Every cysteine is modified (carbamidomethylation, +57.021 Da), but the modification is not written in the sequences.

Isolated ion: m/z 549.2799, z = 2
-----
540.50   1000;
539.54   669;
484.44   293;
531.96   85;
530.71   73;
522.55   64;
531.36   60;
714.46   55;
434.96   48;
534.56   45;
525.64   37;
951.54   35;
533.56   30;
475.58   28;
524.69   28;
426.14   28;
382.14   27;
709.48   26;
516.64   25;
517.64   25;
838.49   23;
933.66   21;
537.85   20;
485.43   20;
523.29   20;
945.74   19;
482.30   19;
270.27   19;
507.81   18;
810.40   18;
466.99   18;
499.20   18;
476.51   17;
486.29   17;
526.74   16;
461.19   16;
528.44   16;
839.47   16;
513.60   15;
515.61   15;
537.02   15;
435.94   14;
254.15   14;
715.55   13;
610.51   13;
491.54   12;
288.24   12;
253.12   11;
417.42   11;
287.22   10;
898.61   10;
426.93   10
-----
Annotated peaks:
ion	m/z
b8+	951.54
precursor-H2O++	540.50
Peptide: LRSEIDNVK, carrying an aluminium ion in place of three protons (+23.958 Da) at an undetermined site
ID confidence: 0.90
Lower-ranked matches: none in contention
Protein: Keratin, type II cytoskeletal 1 (KRT1, P04264)

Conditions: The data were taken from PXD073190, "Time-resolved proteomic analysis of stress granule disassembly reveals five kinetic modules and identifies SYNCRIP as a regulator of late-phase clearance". Sample origin: Homo sapiens. The sample: strain: HEK293T; material: stress granule cores (cells); genotype: Halo-FLAG-G3BP1 expression; treatment: sodium arsenite stress then recovery, VL1 UV crosslinking; dose: 300 µM arsenite, 30 min; extract: anti-FLAG immunoprecipitation of G3BP1-proximal proteins. Enzyme used for proteolysis: trypsin. The measurements used LTQ Orbitrap as the mass spectrometer and CID for fragmentation. Low-resolution MS/MS; allow 0.5 m/z on fragment masses.